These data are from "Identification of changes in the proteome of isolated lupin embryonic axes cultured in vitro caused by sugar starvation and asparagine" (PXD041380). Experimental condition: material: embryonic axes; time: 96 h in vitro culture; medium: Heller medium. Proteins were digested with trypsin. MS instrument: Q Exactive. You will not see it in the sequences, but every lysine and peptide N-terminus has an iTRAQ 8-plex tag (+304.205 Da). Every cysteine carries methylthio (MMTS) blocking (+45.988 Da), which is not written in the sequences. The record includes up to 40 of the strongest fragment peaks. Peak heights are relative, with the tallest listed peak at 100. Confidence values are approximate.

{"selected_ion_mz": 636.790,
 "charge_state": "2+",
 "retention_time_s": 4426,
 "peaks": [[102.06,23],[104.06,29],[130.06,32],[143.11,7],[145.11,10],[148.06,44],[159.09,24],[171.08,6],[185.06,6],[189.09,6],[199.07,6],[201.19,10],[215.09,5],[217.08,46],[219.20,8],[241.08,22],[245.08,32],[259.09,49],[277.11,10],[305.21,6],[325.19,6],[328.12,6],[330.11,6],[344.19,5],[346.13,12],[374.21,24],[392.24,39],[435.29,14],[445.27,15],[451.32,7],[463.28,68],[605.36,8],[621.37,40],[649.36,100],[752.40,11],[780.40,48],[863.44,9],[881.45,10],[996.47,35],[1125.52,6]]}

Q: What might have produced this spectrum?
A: SAWMTDEE
Conf.: 0.99

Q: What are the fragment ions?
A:
y2: 277.11
b2: 463.28
b3: 649.36
b4: 780.40
b5: 881.45
b6: 996.47
b7: 1125.52
y2-H2O: 259.09
b2-H2O: 445.27
b5-H2O: 863.44
a2: 435.29
a3: 621.37
a4: 752.40
int TDE: 346.13
cleaved tag: 305.21

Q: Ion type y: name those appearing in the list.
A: y2.

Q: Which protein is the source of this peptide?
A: Lipoxygenase (Lalb_Chr25g0280951, A0A6A4NB55, Lupinus albus), residues 370 to 377; it is shared, with other genes numbering 9.